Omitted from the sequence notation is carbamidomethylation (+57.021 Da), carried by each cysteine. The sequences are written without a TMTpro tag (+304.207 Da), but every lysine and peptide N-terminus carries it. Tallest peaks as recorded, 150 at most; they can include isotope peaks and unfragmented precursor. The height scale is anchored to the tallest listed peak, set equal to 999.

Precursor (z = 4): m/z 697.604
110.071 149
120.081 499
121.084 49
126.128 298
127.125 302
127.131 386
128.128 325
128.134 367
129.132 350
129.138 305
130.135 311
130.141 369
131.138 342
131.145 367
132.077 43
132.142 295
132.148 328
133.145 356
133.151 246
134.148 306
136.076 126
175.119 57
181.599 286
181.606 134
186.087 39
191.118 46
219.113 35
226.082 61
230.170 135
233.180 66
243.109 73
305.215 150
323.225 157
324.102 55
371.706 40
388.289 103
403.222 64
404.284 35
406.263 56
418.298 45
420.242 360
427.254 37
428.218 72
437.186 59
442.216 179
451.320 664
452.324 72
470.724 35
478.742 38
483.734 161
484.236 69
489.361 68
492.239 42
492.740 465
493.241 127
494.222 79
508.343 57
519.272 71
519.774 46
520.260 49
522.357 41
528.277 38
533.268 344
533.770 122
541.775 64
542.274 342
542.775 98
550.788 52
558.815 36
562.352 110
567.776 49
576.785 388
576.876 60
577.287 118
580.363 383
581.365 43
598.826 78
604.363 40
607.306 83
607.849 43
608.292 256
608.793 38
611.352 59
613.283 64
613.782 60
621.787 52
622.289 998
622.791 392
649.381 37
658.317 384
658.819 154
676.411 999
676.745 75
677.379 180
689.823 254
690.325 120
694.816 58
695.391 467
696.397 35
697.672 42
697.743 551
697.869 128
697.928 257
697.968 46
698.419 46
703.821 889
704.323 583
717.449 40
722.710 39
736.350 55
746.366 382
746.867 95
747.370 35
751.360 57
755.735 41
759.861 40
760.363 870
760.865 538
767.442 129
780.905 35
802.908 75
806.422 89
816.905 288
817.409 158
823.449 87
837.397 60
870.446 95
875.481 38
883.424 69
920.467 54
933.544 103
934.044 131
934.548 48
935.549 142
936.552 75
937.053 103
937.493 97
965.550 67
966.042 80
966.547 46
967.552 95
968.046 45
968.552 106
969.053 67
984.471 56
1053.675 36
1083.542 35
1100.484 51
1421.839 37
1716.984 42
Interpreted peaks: 622.289 [b8(2+)] | 703.821 [b9(2+)] | 760.363 [b10(2+)] | 451.320 [y1] | 704.323 [b9(2+) iso1] | 760.865 [b10(2+) iso1] | 120.081 [imm. F] | 695.391 [y3] | 492.740 [b6(2+)] | 622.791 [b8(2+) iso1] | 127.131 [tag reporter] | 580.363 [y2] | 746.366 [b4] | 130.141 [tag reporter] | 128.134 [tag reporter] | 131.145 [tag reporter] | 420.242 [b1] | 133.145 [tag reporter] | 129.132 [tag reporter] | 533.268 [b7-18(2+)] | 542.274 [b7(2+)] | 131.138 [tag reporter] | 132.148 [tag reporter] | 128.128 [tag reporter] | 130.135 [tag reporter] | 134.148 [tag reporter] | 129.138 [tag reporter] | 127.125 [tag reporter] | 126.128 [tag reporter] | 132.142 [tag reporter] | 816.905 [b11(2+)] | 133.151 [tag reporter] | 677.379 [y3-18] | 442.216 [b5(2+)] | 483.734 [b6-18(2+)] | 817.409 [b11(2+) iso1] | 305.215 [intact tag] | 110.071 [imm. H] | 493.241 [b6(2+) iso1] | 136.076 [imm. Y] | 533.770 [b7-18(2+) iso1] | 562.352 [y2-18] | 542.775 [b7(2+) iso1] | 937.493 [y5] | 806.422 [y4-17] | 823.449 [y4] | 243.109 [int. NQ] | 452.324 [y1 iso1] | 484.236 [b6-18(2+) iso1] | 883.424 [b5] | 613.283 [b8-18(2+)] | 403.222 [y4-18(2+)] | 613.782 [b8-18(2+) iso1] | 437.186 [int. CYL] | 694.816 [b9-18(2+)] | 751.360 [b10-18(2+)] | 984.471 [b6] | 324.102 [int. CY] | 920.467 [y5-17] | 121.084 [imm. F iso1] | 191.118 [int. FA-28] | 581.365 [y2 iso1] | 186.087 [int. AN] | 1083.542 [b7] | 219.113 [int. FA] | 696.397 [y3 iso1] | 747.370 [b4 iso1]
Top hit: DPNDHTVCYLLFANQS(+27.99)EK
ID confidence: 90%
Mods: formylation on S16
Molecular formula: C110[13C]14H189N27[15N]4O39S
Monoisotopic mass: 2786.3831 Da
Share of listed intensity explained: 66%
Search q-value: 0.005
Source protein: NADH-cytochrome b5 reductase 3 (Cyb5r3, Q9DCN2)
Protein positions: 197-214
Protein's organism: Mus musculus
Neutral mass: 2786.387 Da
Order not shown by the fragments: P2-D4, F12-A13

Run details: The material is from Mus musculus. Reduction, alkylation, SP3 cleanup, trypsin/Lys-C digestion, TMTpro-16plex labelling, pooling, basic pH reverse-phase fractionation (24 fractions, 12 analysed), stage-tip desalting, LC-MS/MS on Orbitrap Eclipse. Experimental condition: multiplex: pooled TMTpro-16plex channels of mixed experimental conditions. The enzyme used for digestion was trypsin. The measurements used Orbitrap Eclipse as the mass spectrometer and HCD for fragmentation.